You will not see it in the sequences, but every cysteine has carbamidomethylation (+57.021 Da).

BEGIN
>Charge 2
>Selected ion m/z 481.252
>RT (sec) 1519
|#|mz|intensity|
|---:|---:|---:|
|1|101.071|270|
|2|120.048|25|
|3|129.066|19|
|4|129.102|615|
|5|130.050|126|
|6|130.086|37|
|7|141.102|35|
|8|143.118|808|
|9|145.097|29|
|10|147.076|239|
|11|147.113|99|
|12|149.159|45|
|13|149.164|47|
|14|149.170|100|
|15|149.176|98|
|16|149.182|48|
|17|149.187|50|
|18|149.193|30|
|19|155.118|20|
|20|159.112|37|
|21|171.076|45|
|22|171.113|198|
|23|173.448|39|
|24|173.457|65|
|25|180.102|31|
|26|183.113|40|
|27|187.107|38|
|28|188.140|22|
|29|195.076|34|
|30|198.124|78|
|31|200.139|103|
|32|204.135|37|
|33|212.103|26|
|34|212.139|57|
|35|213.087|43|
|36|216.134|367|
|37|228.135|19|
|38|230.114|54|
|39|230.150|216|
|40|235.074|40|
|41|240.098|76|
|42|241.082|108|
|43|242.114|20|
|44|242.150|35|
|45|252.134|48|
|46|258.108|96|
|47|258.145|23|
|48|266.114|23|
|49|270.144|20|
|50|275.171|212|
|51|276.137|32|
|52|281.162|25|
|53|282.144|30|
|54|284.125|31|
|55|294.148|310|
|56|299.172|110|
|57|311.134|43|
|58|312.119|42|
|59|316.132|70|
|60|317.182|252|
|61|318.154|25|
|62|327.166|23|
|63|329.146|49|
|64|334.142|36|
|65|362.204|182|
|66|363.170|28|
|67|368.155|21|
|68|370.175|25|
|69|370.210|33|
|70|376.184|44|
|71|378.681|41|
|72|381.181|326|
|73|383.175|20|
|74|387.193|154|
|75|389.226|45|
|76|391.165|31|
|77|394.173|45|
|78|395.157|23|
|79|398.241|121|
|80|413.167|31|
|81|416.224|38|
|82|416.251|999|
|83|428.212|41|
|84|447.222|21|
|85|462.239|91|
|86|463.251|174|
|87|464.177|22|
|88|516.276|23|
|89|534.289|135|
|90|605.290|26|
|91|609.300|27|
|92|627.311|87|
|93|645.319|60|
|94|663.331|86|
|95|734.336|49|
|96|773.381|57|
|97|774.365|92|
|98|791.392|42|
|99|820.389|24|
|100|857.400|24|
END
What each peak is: y1 = 147.076 | y2 = 275.171 | y3 = 362.204 | y4 = 463.251 | y5 = 534.289 | y6 = 663.331 | y7 = 791.392 | b2 = 171.113 | b3 = 299.172 | b4 = 428.212 | y1-H2O = 129.066 | y1-NH3 = 130.050 | y2-NH3 = 258.145 | y5-H2O = 516.276 | y6-H2O = 645.319 | y7-H2O = 773.381 | y7-NH3 = 774.365 | y7-H2O(2+) = 387.193 | b3-H2O = 281.162 | b3-NH3 = 282.144 | a2 = 143.118 | internal QEA-H2O = 311.134 | internal TSK = 317.182 | internal QEA = 329.146 | imm(Q) = 101.071
Matches:
  GIQEATSKQ | secure, 99%
Modifications: none
Calculated monoisotopic mass: 960.4876 Da
Intensity explained: 37%
Bonds covered: 7 of 8
Observed mass: 960.489 Da
Residues the ladder does not order: G1-I2
Another precursor seems to contribute: NIEGTAGGDK [z=2] - y1 = 147.113 | b2 = 228.135 | y4 = 376.184 | y5 = 447.222 | y7 = 605.290 | y8 = 734.336

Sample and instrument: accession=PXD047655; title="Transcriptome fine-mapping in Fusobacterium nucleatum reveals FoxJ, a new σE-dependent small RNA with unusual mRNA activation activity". Species of origin: Fusobacterium nucleatum subsp. nucleatum ATCC 23726. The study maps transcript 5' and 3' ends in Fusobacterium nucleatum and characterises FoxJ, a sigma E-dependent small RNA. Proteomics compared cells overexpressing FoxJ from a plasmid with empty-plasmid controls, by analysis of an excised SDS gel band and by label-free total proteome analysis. Sample details: strain: ATCC 23726; material: cells; genome: NZ_CP028109.1. The digestion used trypsin. Setup: Orbitrap Fusion, HCD.